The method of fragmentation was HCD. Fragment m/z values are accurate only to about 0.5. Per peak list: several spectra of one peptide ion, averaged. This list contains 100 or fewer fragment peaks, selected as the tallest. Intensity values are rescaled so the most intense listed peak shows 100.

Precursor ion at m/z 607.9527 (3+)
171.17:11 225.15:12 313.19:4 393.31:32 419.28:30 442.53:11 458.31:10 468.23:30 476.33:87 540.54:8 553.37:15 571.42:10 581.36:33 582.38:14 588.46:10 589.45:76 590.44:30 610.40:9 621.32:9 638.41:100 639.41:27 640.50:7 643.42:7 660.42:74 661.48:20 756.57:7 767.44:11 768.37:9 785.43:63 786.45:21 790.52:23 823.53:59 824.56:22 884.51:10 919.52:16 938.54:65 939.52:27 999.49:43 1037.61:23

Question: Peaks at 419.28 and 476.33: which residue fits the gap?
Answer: The gap is 57.05, which matches glycine (G), residue mass 57.02.

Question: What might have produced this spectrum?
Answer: HSADGLGM(ox)VDYALGSGGAK
Est. probability: 99%
Next best: n/a

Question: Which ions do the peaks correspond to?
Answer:
| m/z | ion |
|---|---|
| 638.41 | b(7) |
| 476.33 | y(6) |
| 589.45 | y(7) |
| 660.42 | y(8) |
| 938.54 | y(10) |
| 785.43 | b(8) |
| 823.53 | y(9) |
| 999.49 | b(10) |
| 581.36 | b(6) |
| 393.31 | b(8) 2+ or b(4)-H2O |
| 419.28 | y(5) |
| 468.23 | b(5) |
| 590.44 | y(7) 13C |
| 939.52 | y(10) 13C |
| 639.41 | b(7) 13C |
| 790.52 | y(17)-H2O 2+ |
| 1037.61 | y(11) |
| 824.56 | y(9) 13C |
| 786.45 | b(8) 13C |
| 661.48 | y(8) 13C |
| 553.37 | a(6) |
| 582.38 | b(6) 13C |
| 225.15 | b(2) |
| 767.44 | b(8)-H2O |
| 458.31 | y(6)-H2O |
| 571.42 | y(7)-H2O |
| 884.51 | b(9) |
| 621.32 | y(13) 2+ |
| 610.40 | a(7) |
| 643.42 | y(8)-NH3 |

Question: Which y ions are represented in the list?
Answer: y5, y6, y7, y8, y9, y10, y11 and y13.

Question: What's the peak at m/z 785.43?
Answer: m/z 785.43 is assigned as b(8), that is, the first 8 residues (HSADGLGM), charge 1+.